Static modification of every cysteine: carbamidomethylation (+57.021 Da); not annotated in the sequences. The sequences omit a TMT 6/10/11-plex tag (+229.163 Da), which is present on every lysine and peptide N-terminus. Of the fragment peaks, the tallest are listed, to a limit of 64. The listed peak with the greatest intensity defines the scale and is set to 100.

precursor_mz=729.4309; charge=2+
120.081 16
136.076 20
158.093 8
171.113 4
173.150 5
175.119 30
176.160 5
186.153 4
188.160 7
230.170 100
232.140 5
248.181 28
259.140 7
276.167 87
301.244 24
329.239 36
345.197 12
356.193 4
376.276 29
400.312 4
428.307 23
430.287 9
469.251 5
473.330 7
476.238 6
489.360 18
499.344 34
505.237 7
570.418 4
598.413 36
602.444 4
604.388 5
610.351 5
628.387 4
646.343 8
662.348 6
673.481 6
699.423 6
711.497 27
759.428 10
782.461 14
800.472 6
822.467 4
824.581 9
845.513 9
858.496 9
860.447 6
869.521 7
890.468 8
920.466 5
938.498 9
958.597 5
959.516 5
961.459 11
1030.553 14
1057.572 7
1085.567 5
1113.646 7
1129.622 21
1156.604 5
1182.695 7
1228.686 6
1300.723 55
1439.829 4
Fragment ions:
y(1) 175.12
y(2) 276.17
y(4) 505.24
y(7) 860.45
y(8) 959.52
y(9) 1030.55
y(10) 1129.62
b(1) 329.24
b(2) 428.31
b(3) 499.34
b(4) 598.41
b(5) 711.50
b(6) 824.58
b(9) 1182.70
y(1)-NH3 158.09
y(2)-NH3 259.14
a(1) 301.24
a(2) 400.31
a(4) 570.42
internal VA 171.11
intact tag 230.17
Candidate: VVAVLLENDTR [firm]
Calculated mass: 1456.8452 Da
Intensity explained: 55%
Precursor neutral mass: 1456.847 Da

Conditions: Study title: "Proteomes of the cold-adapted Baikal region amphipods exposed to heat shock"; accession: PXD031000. Peptides were produced with trypsin as the protease. Spectra were acquired on Q Exactive. Peaks come from MaxQuant's processed lists, in which most multiply charged fragments are given as 1+.